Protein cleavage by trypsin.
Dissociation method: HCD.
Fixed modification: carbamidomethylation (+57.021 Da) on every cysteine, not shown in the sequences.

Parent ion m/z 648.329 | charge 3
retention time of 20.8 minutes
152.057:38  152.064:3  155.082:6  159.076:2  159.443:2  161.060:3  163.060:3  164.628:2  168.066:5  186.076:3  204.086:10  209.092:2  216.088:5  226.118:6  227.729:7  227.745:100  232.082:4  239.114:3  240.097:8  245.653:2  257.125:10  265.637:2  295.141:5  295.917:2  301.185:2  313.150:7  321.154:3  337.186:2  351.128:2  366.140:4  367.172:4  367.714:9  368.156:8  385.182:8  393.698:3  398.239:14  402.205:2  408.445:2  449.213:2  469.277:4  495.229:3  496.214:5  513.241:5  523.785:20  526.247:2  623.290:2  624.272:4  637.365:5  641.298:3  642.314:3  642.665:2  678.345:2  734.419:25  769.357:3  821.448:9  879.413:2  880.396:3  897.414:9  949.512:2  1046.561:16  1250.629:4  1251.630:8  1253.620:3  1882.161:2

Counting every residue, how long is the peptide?
Residue count: 19.

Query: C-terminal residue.
K (lysine).

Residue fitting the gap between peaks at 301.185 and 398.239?
That is a gap of 97.054, so it matches proline (P) (residue mass 97.053).

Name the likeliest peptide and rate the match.
* QQQQQQQPGASPPAAPGPK, very high

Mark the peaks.
155.082 → internal PG
159.076 → internal AS
226.118 → internal QP
239.114 → b2-18
240.097 → b2-17
257.125 → b2
301.185 → y3
313.150 → internal PGAS
337.186 → internal PPAA
367.172 → b3-18
367.714 → y8^2+
368.156 → b3-17
385.182 → b3
398.239 → y4
469.277 → y5
495.229 → b4-18
496.214 → b4-17
513.241 → b4
523.785 → y12^2+
623.290 → b5-18
624.272 → b5-17
637.365 → y7
641.298 → b5
734.419 → y8
769.357 → b6
821.448 → y9
879.413 → b7-18
880.396 → b7-17
897.414 → b7
949.512 → y11
1046.561 → y12

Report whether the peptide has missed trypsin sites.
Missed sites: 0.

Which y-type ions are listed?
y3, y4, y5, y7, y8, y9, y11 and y12.

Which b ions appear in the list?
b2, b3, b4, b5, b6 and b7.